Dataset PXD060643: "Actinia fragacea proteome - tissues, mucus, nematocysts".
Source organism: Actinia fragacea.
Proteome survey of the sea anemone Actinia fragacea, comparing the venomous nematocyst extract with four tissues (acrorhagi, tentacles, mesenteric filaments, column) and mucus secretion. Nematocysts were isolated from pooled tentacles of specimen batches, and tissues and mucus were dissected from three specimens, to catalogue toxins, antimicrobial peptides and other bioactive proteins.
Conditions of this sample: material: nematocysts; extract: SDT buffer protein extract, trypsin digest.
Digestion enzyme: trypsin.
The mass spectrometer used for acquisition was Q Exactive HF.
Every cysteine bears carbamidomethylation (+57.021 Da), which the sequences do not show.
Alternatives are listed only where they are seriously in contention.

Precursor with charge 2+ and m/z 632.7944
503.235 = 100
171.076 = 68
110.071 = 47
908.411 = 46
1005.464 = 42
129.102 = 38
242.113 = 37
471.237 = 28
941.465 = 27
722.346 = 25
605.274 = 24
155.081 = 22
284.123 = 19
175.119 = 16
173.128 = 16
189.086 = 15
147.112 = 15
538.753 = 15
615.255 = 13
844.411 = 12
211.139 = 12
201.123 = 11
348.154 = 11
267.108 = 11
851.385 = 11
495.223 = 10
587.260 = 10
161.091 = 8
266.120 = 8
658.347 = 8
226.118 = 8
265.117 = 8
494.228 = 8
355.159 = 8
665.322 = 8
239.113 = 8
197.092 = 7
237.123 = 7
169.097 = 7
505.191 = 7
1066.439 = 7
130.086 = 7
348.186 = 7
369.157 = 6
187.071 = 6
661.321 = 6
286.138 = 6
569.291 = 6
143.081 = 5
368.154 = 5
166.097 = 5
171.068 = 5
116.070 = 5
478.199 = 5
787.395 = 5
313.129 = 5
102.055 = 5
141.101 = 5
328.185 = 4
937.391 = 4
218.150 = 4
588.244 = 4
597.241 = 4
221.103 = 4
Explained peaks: 147.112 = y1 +K; 348.186 = y3 +SN; 495.223 = y4 +M(+15.99); 665.322 = y6 +GI; 722.346 = y7 +G; 851.385 = y8 +E; 908.411 = y9 +G; 1005.464 = y10 +P; 503.235 = y10^2; 538.753 = y11^2 +A; 189.086 = b2 +ST; 129.102 = y1-18; 130.086 = y1-17; 478.199 = y4-17; 658.347 = y7-64; 787.395 = y8-64; 844.411 = y9-64; 941.465 = y10-64; 471.237 = y10-64^2; 494.228 = y10-18^2; 171.076 = b2-18; 242.113 = b3-18; 161.091 = a2; 141.101 = int AP-28; 155.081 = int PG; 169.097 = int AP; 187.071 = int GE; 226.118 = int APG; 284.123 = int PGE; 348.154 = int IM(+15.99)S; 355.159 = int APGE; 102.055 = immonium E
Peptide matches: {"STAPGEGGIM(+15.99)SNK": 0.99}
Modified residues: oxidation on M10; Monoisotopic mass: 1263.5765 Da; Precursor error: -1.8 ppm; Intensity explained: 68%; Bonds covered: 9 of 12; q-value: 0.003; From protein: Translocon-associated protein subunit beta (LOC116306644, A0A6P8IZF9); Order not shown by the fragments: S1-T2, G8-I9, S11-N12